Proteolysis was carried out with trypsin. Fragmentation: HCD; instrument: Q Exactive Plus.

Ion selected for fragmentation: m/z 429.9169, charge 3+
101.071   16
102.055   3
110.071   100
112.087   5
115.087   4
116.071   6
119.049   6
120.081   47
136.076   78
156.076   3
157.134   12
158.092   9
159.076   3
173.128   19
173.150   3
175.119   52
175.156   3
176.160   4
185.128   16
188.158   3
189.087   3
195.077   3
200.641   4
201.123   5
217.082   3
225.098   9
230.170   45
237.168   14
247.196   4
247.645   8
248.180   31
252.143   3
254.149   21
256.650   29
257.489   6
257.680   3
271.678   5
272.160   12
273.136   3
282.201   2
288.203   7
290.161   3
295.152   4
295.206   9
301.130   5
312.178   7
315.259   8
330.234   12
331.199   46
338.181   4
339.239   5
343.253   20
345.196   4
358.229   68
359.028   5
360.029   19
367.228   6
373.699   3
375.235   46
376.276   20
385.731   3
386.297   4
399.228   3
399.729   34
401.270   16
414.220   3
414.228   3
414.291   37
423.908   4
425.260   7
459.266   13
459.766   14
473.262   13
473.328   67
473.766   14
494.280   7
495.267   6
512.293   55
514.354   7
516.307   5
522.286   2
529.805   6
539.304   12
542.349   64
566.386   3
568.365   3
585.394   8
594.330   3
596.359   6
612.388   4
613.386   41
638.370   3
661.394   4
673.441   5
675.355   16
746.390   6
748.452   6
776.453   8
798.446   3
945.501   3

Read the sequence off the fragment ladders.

The precursor m/z of 429.9169 at charge 3+ translates to a neutral mass of 1286.729 Da.

y series, C-terminal end first, starting from the mass of water plus a proton (19.018):
y1 175.119: +156.101 = R
y2 288.203: +113.084 = L/I
y3 375.235: +87.032 = S
y4 512.293: +137.058 = H
y5 675.355: +163.062 = Y
y6 746.390: +71.035 = A
The last y ion falls 541.35 short of MH+, which corresponds to perhaps R + R, after taking off the terminal +229.16

b series, read from the N-terminus, beginning at a proton (1.007):
b1 343.253: +342.246 = L/I with the terminal +229.16
b2 414.291: +71.038 = A
b3 542.349: +128.058 = Q
b4 613.386: +71.037 = A
b5 776.453: +163.067 = Y

The peptide in the match is [TMT6plex]-LAQAYHSLR, at 1286.730 Da by calculation. Telling L from I takes more than these masses.

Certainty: 0.99
Marked peaks: {"175.12": "y1", "288.20": "y2", "375.24": "y3", "512.29": "y4", "256.65": "y4^2", "675.36": "y5", "338.18": "y5^2", "746.39": "y6", "373.70": "y6^2", "343.25": "b1", "414.29": "b2", "542.35": "b3", "613.39": "b4", "776.45": "b5", "158.09": "y1-NH3", "494.28": "y4-H2O", "495.27": "y4-NH3", "247.65": "y4-H2O^2", "596.36": "b4-NH3", "315.26": "a1", "386.30": "a2", "514.35": "a3", "585.39": "a4", "748.45": "a5", "423.91": "p-H2O^3", "173.13": "internal SL-CO", "201.12": "internal SL", "225.10": "internal HS", "273.14": "internal YH-CO", "301.13": "internal YH", "101.07": "imm(Q)", "110.07": "imm(H)", "112.09": "imm(R-NH3)", "136.08": "imm(Y)", "230.17": "intact tag"}